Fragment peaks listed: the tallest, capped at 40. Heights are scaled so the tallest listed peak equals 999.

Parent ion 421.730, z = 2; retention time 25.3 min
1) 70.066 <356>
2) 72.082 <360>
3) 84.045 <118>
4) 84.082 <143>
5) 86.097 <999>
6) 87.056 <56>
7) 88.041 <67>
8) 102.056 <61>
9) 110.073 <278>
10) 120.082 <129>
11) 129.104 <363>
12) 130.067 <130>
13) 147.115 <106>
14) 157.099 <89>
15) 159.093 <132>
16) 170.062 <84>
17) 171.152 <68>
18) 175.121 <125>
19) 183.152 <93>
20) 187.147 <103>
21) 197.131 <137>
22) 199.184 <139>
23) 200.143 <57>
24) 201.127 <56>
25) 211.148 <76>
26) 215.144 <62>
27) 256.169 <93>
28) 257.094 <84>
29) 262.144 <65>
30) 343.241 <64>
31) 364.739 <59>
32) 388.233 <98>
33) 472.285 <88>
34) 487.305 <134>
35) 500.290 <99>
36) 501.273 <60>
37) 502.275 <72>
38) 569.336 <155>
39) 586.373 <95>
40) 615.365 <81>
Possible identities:
#1 WSPPLDK	55%
Measured neutral mass: 841.445 Da
Ions assigned:
imm L/I 86.097
y1-H2O 129.104
imm P 70.066
y5 569.336
imm K-NH3 84.082
imm W 159.093
y1 147.115
y4 472.285
imm D 88.041
y2 262.144

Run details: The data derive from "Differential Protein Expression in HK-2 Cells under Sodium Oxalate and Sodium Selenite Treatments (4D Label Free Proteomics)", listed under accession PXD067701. The sample under study is from Homo sapiens. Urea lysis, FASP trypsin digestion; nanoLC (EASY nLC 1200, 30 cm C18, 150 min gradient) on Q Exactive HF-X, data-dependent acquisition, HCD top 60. Sample details: strain: HK-2; material: cells. The sample was digested using trypsin. The technique used to fragment the peptides was HCD.